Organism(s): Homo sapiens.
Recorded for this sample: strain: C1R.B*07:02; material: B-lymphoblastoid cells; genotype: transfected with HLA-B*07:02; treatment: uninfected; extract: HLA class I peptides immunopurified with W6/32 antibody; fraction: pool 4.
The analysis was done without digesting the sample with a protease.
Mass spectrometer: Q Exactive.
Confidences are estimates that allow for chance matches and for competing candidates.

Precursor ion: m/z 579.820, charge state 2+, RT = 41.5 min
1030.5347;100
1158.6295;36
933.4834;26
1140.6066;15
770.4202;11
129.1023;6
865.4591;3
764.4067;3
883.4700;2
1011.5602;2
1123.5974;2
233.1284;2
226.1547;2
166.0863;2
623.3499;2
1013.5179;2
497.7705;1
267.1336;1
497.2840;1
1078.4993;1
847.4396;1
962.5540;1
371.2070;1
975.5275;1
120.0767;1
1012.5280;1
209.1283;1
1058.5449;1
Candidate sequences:
#1 KPYFRLSTF [95%]
Formula: C57H83N13O13
Calculated mass: 1157.6233 Da
Cleavages seen: 6 of 8
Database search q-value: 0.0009
From protein: Cell cycle checkpoint protein RAD1 (RAD1, O60671)
Location: 185-193
Taxon: Homo sapiens
Measured neutral mass: 1157.625 Da
Peaks accounted for: y1+ at 166.0863, b2-NH3+ at 209.1283, b2+ at 226.1547, y2+ at 267.1336, b3-H2O+ at 371.2070, b8++ at 497.2840, y5+ at 623.3499, internal PYFRLS at 764.4067, y6+ at 770.4202, y7+ at 933.4834, y8-H2O+ at 1012.5280, y8-NH3+ at 1013.5179, y8+ at 1030.5347, p+ at 1158.6295